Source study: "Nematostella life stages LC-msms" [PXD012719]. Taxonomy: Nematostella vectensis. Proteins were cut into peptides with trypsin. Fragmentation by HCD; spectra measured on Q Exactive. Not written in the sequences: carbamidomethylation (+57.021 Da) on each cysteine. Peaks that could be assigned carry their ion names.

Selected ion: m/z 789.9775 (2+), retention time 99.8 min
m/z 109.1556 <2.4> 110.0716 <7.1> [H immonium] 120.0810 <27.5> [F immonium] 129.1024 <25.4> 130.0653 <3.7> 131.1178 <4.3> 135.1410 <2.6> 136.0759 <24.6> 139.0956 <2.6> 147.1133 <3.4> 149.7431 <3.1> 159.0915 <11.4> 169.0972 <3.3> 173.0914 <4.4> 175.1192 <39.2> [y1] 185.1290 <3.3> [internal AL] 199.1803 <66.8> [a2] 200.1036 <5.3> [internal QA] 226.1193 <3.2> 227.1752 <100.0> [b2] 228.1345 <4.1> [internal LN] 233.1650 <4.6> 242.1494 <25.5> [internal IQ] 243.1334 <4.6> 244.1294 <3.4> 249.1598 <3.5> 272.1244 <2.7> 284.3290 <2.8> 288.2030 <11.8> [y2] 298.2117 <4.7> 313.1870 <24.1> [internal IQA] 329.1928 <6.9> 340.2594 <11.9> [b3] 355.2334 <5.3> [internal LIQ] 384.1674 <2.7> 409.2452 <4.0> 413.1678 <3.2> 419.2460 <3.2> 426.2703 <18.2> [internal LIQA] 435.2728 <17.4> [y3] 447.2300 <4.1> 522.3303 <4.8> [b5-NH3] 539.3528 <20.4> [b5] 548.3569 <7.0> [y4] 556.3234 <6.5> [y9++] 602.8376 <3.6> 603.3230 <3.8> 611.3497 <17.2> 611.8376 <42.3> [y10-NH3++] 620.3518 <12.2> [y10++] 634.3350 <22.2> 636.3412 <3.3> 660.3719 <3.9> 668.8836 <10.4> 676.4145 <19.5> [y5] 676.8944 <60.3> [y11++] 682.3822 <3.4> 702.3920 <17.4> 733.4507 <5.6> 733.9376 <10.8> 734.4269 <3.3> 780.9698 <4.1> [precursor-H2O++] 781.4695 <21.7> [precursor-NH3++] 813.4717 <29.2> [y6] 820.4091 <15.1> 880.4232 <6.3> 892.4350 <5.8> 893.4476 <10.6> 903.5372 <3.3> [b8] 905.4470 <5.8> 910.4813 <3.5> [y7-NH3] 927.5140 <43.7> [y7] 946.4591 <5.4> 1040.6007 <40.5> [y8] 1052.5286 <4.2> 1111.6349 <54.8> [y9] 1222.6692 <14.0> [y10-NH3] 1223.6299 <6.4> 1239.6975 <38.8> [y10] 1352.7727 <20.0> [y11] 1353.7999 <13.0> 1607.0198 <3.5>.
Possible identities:
1) LLIQALNHQLFIR, very strong, 99%
PTMs: none
Error: -0.1 ppm
Share of listed intensity explained: 71%
Cleavages seen: 11 of 12
Protein match: Spectrin beta chain (NEMVEDRAFT_v1g165235, A7S1C0)